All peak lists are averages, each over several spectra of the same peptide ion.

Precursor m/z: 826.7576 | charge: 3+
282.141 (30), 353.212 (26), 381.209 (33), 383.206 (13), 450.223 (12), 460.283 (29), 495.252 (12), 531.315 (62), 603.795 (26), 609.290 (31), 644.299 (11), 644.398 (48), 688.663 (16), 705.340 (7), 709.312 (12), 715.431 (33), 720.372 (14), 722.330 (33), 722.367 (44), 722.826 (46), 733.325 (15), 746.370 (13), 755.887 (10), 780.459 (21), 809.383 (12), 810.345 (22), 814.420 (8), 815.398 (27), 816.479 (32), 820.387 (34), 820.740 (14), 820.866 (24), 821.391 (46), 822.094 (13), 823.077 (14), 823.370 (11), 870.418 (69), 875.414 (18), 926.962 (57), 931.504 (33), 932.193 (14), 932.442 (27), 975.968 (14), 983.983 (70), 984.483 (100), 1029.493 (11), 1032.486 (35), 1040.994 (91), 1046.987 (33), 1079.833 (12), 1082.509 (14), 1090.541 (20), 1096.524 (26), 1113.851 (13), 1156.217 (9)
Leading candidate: QAVVNNLDDAHEQIDTAIATALR (prob. 0.99)
PTMs: none
Calculated monoisotopic mass: 2477.2510 Da
Explained intensity: 58%
Bonds covered: 11 of 22
Interpreted peaks: b3-NH3 = 282.141, b4-NH3 = 381.209, y4 = 460.283, b5-NH3 = 495.252, y5 = 531.315, b6-NH3 = 609.290, y6 = 644.398, b13-NH3^2 = 709.312, y7 = 715.431, b7-NH3 = 722.367, y14-H2O^2 = 746.370, y8 = 816.479, p-H2O^3 = 820.740, b15-NH3^2 = 823.370, y16^2 = 870.418, y17^2 = 926.962, y9 = 931.504, y18^2 = 983.983, y18^2 isotope = 984.483, y19-NH3^2 = 1032.486, y19^2 = 1040.994, y20^2 = 1090.541

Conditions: Taxon: Zea mays. MS/MS fragmentation: CID.